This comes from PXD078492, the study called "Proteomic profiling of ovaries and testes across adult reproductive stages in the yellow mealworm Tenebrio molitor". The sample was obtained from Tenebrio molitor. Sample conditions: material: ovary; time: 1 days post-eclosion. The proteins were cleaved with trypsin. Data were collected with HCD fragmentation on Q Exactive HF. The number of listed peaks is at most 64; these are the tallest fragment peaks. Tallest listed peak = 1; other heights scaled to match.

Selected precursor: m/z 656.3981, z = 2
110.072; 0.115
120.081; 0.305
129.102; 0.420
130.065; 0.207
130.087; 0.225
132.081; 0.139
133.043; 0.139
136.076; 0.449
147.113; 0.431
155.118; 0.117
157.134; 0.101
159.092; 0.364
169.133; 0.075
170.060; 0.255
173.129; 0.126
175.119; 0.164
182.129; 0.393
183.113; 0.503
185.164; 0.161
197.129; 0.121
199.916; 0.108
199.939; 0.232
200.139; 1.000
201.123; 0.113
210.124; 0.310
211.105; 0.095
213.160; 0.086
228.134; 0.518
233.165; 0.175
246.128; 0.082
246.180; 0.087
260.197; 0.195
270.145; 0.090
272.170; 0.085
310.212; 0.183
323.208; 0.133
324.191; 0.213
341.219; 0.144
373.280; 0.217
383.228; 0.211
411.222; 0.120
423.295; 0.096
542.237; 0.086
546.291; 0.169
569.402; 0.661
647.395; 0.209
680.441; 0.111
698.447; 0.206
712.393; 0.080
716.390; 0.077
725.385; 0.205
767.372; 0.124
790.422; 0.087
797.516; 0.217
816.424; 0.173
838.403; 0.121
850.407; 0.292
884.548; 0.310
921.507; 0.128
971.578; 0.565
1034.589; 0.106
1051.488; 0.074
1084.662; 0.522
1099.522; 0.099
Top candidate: QVLSSVEPVLLK (0.99)
Calculated mass: 1310.7810 Da
Matched intensity: 63%
Protein's organism: Tenebrio molitor
Measured neutral mass: 1310.782 Da
Peak annotations:
y1-H2O 129.102
y1-NH3 130.087
y1 147.113
internal PV-CO 169.133
internal LS-CO 173.129
internal LS-H2O 183.113
internal VL-CO 185.164
internal PV 197.129
a2 200.139
internal LS 201.123
b2-H2O 210.124
b2-NH3 211.105
internal VL 213.160
b2 228.134
y2 260.197
internal PVL 310.212
b3-H2O 323.208
b3-NH3 324.191
b3 341.219
y3 373.280
b4-NH3 411.222
internal PVLL 423.295
y5 569.402
p-H2O^2+ 647.395
y6-H2O 680.441
y6 698.447
b7-H2O 725.385
y7 797.516
y8 884.548
b9-H2O 921.507
y9 971.578
b10-H2O 1034.589
y10 1084.662